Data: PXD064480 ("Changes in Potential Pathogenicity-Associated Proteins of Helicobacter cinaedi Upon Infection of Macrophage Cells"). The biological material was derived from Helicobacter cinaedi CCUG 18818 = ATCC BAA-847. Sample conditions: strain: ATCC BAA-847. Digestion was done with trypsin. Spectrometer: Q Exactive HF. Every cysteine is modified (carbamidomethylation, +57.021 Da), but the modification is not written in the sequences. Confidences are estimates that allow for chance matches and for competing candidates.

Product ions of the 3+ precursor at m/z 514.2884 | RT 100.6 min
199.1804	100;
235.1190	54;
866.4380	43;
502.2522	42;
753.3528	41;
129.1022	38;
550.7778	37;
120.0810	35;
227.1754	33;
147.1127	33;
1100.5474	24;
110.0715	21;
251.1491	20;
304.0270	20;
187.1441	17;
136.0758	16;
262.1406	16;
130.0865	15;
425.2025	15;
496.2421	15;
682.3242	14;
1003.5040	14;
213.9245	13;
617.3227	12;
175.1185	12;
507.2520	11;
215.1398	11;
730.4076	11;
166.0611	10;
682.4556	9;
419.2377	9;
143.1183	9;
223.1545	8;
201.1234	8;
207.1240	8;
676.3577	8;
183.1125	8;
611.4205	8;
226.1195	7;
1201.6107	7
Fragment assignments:
  147.1127 y(1)
  262.1406 y(2)
  425.2025 y(3)
  496.2421 y(4)
  682.3242 y(5)
  753.3528 y(6)
  866.4380 y(7)
  1003.5040 y(8)
  502.2522 y(8)(2+)
  1100.5474 y(9)
  550.7778 y(9)(2+)
  1201.6107 y(10)
  227.1754 b(2)
  129.1022 y(1)-H2O
  130.0865 y(1)-NH3
  199.1804 a(2)
  187.1441 IT-CO internal
  207.1240 PH-CO internal
  215.1398 IT internal
  223.1545 HL-CO internal
  235.1190 PH internal
  251.1491 HL internal
  419.2377 PHLA internal
  676.3577 PHLAWA internal
  110.0715 H immonium
  136.0758 Y immonium
Putative peptide: ILITPHLAWAYDK
How sure: firm
Modifications: none | Molecular formula: C75H113N17O18 | Calculated monoisotopic mass: 1539.8449 Da | Mass error: -1.0 ppm | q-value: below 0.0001 | Observed mass: 1539.843 Da